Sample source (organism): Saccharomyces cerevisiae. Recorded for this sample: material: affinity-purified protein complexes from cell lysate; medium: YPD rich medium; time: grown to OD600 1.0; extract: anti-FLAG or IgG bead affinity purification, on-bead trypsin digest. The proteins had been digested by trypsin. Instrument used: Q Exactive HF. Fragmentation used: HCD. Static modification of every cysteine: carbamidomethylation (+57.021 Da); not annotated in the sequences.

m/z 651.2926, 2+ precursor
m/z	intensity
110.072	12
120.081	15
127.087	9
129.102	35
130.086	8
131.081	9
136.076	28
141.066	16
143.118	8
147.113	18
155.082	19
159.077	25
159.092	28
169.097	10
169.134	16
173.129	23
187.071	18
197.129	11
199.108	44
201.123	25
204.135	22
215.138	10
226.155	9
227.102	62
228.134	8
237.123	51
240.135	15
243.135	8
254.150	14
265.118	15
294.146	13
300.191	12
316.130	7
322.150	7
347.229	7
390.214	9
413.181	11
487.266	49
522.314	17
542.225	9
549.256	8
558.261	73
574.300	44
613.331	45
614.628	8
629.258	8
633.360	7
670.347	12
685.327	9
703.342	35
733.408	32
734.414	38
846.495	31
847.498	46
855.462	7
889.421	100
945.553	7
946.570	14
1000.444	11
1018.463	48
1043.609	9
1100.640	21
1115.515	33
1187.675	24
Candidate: GEPEWESPWGK, very strong, 99%
Error: -1.4 ppm
Explained intensity: 42%
Protein: Cysteine--tRNA ligase (YNL247W, P53852)
Protein positions: 350-360
Protein's organism: Saccharomyces cerevisiae
Observed mass: 1300.571 Da
Specificity: one end was not made by the enzyme
Residues whose order the peaks leave open: G1-E2
Peak identities: 129.102 y(1)-H2O+; 130.086 y(1)-NH3+; 147.113 y(1)+; 159.077 a(2)+; 159.092 W immonium; 187.071 b(2)+; 204.135 y(2)+; 390.214 y(3)+; 413.181 int. PEW; 487.266 y(4)+; 542.225 int. EPEW; 549.256 y(9)-H2O++; 558.261 y(9)++; 574.300 y(5)+; 629.258 int. PEWES; 685.327 y(6)-H2O+; 703.342 y(6)+; 889.421 y(7)+; 1018.463 y(8)+; 1115.515 y(9)+